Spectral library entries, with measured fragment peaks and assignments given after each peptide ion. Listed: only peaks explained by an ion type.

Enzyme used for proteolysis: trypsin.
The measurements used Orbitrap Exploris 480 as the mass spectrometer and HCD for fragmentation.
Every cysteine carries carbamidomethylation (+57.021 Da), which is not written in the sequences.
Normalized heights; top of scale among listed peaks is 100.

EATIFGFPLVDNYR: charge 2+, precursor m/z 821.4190
```
120.08=12 Imm-F
136.08=4 Imm-Y
173.09=4 a2
175.12=3 y1
183.08=4 b2-H2O
187.14=9 int. TI-CO
197.13=3 int. TI-H2O
201.09=8 b2
205.10=2 int. FG
215.14=6 int. TI
233.16=2 int. IF-CO
261.16=3 int. IF
284.12=31 b3-H2O
302.13=29 b3
318.18=3 int. IFG
387.22=7 a4
397.21=19 b4-H2O
415.22=7 b4
452.23=9 y3
544.27=6 b5-H2O
562.29=3 b5
567.25=8 y4
601.30=6 b6-H2O
619.31=2 b6
666.32=5 y5
748.36=5 b7-H2O
779.40=4 y6
859.43=3 y7-NH3
876.46=100 y7
1023.53=20 y8
1080.55=74 y9
1227.61=76 y10
1340.70=8 y11
```
Posterior probability: 99%

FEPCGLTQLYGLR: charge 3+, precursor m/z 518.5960
```
101.07=30 Imm-Q
102.05=34 Imm-E
120.08=93 Imm-F
136.08=56 Imm-Y
175.12=38 y1
249.12=62 a2
277.12=29 b2
315.11=18 int. PCG
345.22=38 y3
428.20=15 int. PCGL
508.29=100 y4
591.22=14 b5
621.37=51 y5
704.31=21 b6
732.41=11 y6-NH3
749.43=31 y6
850.48=15 y7
1020.58=18 y9
```
Posterior probability: 99%